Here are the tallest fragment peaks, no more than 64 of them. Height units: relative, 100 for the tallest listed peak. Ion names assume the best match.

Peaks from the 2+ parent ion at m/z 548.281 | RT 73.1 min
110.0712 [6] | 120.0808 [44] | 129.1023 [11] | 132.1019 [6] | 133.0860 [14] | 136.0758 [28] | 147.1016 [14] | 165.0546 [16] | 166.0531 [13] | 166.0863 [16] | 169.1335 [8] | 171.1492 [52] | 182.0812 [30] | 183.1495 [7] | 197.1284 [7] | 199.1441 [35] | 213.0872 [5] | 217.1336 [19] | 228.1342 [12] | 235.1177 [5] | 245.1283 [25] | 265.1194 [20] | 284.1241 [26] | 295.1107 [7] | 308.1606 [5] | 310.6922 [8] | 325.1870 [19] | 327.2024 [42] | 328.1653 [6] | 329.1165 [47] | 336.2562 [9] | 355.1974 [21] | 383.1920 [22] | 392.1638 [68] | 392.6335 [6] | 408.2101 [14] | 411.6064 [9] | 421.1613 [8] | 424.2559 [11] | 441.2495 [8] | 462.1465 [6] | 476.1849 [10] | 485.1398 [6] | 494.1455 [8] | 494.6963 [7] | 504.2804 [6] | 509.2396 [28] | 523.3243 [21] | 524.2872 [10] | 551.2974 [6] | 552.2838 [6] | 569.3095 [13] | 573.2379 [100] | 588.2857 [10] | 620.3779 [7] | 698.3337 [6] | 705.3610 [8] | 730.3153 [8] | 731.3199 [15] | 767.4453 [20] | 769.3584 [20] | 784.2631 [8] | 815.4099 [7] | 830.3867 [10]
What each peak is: {"120.08": "imm(F)", "136.08": "imm(Y)", "169.13": "internal-PV-28", "171.15": "a2", "182.08": "y1", "197.13": "internal-PV", "199.14": "b2", "217.13": "internal-PF-28", "228.13": "internal-VQ", "245.13": "internal-PF", "265.12": "y2-64", "295.11": "internal-FM[+15.9949]", "325.19": "internal-VQP", "327.20": "b3", "329.12": "y2", "392.16": "internal-PFM[+15.9949]", "424.26": "b4", "441.25": "internal-PVPF", "476.18": "y3", "509.24": "y4-64", "523.32": "b5", "573.24": "y4", "588.29": "internal-PVPFM[+15.9949]", "620.38": "b6", "705.36": "y6-64", "767.45": "b7", "769.36": "y6"}
Peptide: VVQPVPFM[+15.9949]Y
Confidence: 99%
Next best: -
Mods: oxidation on M8 | Formula: C53H78N10O13S | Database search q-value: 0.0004 | Protein match: Krueppel-like factor 3 (KLF3, P57682) | Residues: 149-157 | Species: Homo sapiens

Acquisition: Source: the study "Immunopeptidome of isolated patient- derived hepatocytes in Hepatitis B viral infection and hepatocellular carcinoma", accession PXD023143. The specimen is from Homo sapiens. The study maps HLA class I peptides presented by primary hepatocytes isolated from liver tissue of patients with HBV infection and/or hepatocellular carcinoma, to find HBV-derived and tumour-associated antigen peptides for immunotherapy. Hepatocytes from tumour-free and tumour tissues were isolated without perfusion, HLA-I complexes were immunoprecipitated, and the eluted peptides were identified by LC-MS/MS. The peptides were analyzed without enzymatic digestion. Instrument: Orbitrap Fusion Lumos; fragmentation: HCD.